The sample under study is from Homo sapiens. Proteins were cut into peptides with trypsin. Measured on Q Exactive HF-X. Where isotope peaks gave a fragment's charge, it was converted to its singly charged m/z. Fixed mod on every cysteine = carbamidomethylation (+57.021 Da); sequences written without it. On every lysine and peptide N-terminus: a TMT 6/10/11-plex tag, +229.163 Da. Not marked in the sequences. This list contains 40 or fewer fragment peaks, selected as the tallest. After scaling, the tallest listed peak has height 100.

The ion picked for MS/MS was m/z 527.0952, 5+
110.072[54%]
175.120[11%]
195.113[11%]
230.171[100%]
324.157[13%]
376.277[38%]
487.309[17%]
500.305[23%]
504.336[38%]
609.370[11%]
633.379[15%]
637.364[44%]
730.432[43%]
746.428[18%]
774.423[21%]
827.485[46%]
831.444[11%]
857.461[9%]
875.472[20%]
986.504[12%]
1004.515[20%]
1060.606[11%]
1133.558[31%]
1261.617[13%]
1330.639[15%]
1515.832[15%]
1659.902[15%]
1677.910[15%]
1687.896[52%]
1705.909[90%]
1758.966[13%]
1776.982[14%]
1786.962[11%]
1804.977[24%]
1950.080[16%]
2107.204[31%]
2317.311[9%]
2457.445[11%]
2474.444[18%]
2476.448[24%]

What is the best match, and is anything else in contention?
AAQHHTEEQSKVPPEQK, 99%

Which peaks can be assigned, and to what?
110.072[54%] imm H
175.120[11%] unknown
195.113[11%] internal-PP
230.171[100%] cleaved tag
324.157[13%] internal-PPE
376.277[38%] y1
487.309[17%] y2-NH3
500.305[23%] b3
504.336[38%] y2
609.370[11%] a4
633.379[15%] y3
637.364[44%] b4
730.432[43%] y4
746.428[18%] a5
774.423[21%] b5
827.485[46%] y5
831.444[11%] unknown
857.461[9%] b6-H2O
875.472[20%] b6
986.504[12%] b7-H2O
1004.515[20%] b7
1060.606[11%] unknown
1133.558[31%] b8
1261.617[13%] b9
1330.639[15%] b10-H2O
1515.832[15%] unknown
1659.902[15%] unknown
1677.910[15%] a11
1687.896[52%] b11-H2O
1705.909[90%] b11
1758.966[13%] unknown
1776.982[14%] a12
1786.962[11%] b12-H2O
1804.977[24%] b12
1950.080[16%] unknown
2107.204[31%] unknown
2317.311[9%] unknown
2457.445[11%] unknown
2474.444[18%] unknown
2476.448[24%] unknown

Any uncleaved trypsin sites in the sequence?
Number missed: 1, directly after K11.

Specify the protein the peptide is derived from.
RNA-binding protein 28 (RBM28, Q9NW13), residues 623 to 639.

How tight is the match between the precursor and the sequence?
Calculated m/z 527.0950 implies an error of +0.4 ppm.